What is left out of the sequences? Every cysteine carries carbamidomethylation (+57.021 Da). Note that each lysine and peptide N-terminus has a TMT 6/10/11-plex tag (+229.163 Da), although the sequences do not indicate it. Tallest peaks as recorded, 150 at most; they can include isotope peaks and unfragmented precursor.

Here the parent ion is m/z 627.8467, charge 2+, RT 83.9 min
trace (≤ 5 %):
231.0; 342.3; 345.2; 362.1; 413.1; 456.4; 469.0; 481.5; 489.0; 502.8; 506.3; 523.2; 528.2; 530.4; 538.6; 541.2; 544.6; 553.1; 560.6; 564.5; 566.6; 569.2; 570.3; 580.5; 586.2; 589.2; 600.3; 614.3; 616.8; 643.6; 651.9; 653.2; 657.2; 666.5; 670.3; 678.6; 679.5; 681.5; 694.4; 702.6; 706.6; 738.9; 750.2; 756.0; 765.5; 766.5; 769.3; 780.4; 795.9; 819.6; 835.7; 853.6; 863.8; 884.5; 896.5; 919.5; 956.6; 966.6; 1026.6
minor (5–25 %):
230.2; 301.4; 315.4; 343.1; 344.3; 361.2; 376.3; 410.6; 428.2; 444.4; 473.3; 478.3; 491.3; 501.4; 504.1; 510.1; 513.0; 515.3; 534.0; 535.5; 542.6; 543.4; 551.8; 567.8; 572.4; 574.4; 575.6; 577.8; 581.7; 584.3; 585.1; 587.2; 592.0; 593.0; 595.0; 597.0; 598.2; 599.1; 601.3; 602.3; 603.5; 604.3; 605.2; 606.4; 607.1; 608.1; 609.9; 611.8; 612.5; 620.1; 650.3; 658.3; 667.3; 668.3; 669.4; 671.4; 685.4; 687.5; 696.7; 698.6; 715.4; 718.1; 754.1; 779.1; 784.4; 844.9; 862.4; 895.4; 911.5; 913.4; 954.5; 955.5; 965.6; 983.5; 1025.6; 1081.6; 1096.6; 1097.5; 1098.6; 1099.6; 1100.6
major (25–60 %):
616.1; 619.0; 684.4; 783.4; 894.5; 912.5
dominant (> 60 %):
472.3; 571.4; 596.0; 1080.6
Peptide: LEVPPEADR
P(correct): 99%
Bonds covered: 7 of 8
What each peak is: 315.4 (a1), 361.2 (y3), 362.1 (y3 isotope), 444.4 (a2), 472.3 (b2), 473.3 (b2 isotope), 543.4 (a3), 570.3 (y5-17), 571.4 (b3), 572.4 (b3 isotope), 587.2 (y5), 619.0 (precursor-18(2+)), 667.3 (y6-17), 684.4 (y6), 685.4 (y6 isotope), 783.4 (y7), 784.4 (y7 isotope), 894.5 (b6), 912.5 (y8), 913.4 (y8 isotope), 965.6 (b7), 966.6 (b7 isotope), 1080.6 (b8), 1081.6 (b8 isotope)

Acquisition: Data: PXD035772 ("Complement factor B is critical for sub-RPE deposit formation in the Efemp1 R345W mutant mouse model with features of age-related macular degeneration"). Organism(s): Mus musculus. Enzyme: trypsin. MS instrument: Orbitrap Fusion Lumos | fragmentation: CID. Fragment masses are of low resolution, good to about 0.5 m/z.